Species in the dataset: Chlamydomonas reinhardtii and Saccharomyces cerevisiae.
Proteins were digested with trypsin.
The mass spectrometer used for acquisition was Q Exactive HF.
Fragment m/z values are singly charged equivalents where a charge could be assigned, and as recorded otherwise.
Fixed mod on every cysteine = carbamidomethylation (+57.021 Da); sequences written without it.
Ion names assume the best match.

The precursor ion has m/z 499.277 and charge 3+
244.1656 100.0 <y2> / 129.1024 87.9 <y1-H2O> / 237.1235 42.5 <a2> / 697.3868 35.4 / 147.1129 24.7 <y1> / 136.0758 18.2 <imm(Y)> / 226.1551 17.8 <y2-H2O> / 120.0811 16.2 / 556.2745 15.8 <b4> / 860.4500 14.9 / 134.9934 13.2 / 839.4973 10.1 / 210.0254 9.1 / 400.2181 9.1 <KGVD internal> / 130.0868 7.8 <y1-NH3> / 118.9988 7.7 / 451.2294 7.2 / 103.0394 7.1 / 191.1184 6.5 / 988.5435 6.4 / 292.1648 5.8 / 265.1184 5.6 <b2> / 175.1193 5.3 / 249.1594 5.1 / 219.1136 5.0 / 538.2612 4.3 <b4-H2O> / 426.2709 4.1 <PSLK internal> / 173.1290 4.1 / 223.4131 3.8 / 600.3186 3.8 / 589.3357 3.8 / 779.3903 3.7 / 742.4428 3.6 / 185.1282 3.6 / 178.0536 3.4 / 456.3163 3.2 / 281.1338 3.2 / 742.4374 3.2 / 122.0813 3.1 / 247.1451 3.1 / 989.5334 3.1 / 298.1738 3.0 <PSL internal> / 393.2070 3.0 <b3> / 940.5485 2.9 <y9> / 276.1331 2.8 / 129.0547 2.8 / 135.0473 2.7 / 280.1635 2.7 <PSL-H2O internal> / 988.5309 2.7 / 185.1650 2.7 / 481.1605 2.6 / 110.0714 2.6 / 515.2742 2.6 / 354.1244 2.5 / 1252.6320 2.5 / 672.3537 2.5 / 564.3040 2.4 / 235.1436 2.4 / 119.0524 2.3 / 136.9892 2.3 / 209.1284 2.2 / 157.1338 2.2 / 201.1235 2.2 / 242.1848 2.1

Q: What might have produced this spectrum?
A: TYKYPSLKGVDPK - confident

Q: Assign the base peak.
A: m/z: 244.1656 | Ion: y2 | Description: the last 2 residues (PK), charge 1+

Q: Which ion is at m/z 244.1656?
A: The identity of the m/z 244.1656 peak is y2: the last 2 residues (PK), charge 1+.